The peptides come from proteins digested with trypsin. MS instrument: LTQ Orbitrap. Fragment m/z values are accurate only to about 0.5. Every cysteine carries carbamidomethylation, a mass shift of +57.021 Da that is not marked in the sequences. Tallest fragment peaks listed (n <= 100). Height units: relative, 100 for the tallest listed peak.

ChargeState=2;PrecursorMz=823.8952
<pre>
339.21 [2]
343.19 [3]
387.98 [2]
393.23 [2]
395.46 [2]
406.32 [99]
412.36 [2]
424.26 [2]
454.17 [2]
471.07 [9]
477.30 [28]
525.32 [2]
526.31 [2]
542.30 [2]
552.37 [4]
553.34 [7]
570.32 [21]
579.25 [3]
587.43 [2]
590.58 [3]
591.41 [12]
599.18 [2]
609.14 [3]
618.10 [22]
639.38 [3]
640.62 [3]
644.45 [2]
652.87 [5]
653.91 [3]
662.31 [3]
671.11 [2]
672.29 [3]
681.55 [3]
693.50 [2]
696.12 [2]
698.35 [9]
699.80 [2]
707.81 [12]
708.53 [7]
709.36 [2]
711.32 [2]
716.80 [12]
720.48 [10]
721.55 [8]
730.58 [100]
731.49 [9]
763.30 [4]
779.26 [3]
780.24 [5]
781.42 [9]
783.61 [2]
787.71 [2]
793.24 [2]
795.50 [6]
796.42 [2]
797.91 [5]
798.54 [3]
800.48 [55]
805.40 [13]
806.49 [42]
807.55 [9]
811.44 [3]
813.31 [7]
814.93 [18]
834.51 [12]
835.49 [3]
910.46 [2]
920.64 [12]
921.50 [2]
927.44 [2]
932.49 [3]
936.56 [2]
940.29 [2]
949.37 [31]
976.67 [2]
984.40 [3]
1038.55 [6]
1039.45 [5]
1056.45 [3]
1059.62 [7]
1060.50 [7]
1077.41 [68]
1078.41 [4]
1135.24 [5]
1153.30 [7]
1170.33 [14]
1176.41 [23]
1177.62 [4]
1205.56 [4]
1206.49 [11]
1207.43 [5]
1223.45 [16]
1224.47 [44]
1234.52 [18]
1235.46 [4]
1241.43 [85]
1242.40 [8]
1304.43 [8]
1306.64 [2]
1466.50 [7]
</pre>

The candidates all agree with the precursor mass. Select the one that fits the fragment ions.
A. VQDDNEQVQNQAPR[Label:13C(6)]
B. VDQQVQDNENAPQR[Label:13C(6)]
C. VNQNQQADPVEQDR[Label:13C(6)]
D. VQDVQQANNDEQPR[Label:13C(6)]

Pick B, VDQQVQDNENAPQR[Label:13C(6)]. Matching the b and y ions to the spectrum gives 8 for A, 21 for B, 6 for C and 11 for D.

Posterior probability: 99%
Fragment matches: 406.32 [y3], 477.30 [y4], 591.41 [y5], 720.48 [y6], 834.51 [y7], 949.37 [y8], 1077.41 [y9], 1176.41 [y10], 716.80 [y12++], 343.19 [b3], 471.07 [b4], 570.32 [b5], 698.35 [b6], 813.31 [b7], 927.44 [b8], 1056.45 [b9], 1170.33 [b10], 1241.43 [b11], 932.49 [y8-NH3], 1059.62 [y9-H2O], 1060.50 [y9-NH3], 707.81 [y12-H2O++], 454.17 [b4-NH3], 552.37 [b5-H2O], 553.34 [b5-NH3], 795.50 [b7-H2O], 910.46 [b8-NH3], 1038.55 [b9-H2O], 1223.45 [b11-H2O], 1224.47 [b11-NH3], 542.30 [a5], 814.93 [prec-H2O++], 835.49 [y7 13C], 1078.41 [y9 13C], 1242.40 [b11 13C]